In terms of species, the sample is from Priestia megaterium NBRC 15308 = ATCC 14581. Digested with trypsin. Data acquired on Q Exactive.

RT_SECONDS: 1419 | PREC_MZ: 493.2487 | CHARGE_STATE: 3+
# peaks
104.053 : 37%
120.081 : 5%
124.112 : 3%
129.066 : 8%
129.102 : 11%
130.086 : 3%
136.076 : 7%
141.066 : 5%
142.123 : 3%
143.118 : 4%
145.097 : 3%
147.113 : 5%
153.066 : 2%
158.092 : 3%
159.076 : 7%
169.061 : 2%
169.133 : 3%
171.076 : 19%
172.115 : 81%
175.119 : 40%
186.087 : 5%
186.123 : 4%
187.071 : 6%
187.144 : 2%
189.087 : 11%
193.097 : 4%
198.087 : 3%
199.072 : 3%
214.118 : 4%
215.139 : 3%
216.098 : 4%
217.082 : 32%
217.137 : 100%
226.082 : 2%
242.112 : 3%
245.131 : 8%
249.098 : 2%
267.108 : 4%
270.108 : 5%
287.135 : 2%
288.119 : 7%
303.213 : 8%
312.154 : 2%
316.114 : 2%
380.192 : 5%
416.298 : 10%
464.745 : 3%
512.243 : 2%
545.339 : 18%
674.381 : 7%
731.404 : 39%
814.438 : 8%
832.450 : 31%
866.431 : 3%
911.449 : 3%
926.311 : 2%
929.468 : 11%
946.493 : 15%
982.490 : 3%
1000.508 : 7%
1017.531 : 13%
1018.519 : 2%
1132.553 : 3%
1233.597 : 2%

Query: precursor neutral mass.
It comes to 1476.724 Da, via (m/z − 1.00728) × 3.

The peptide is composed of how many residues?
Residues: 13.

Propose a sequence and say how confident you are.
MITDANTGEELKR (prob. 0.99)

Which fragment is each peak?
a2 = 217.137; y1 = 175.119; y6 = 731.404; immonium M = 104.053; TD internal = 217.082; y7 = 832.450; y4 = 545.339; y8 = 946.493; y9 = 1017.531; y8-17 = 929.468; TD-28 internal = 189.087; y3 = 416.298; y7-18 = 814.438; b2 = 245.131; y2 = 303.213; y9-17 = 1000.508; y5 = 674.381; TDA internal = 288.119; TG internal = 159.076; DA internal = 187.071; TG-18 internal = 141.066; TDA-18 internal = 270.108; AN internal = 186.087; NT internal = 216.098; y1-17 = 158.092; y10 = 1132.553; y8-18^2+ = 464.745; IT internal = 215.139; TD-18 internal = 199.072; NT-18 internal = 198.087; IT-28 internal = 187.144; y11 = 1233.597; ANT internal = 287.135; GEE internal = 316.114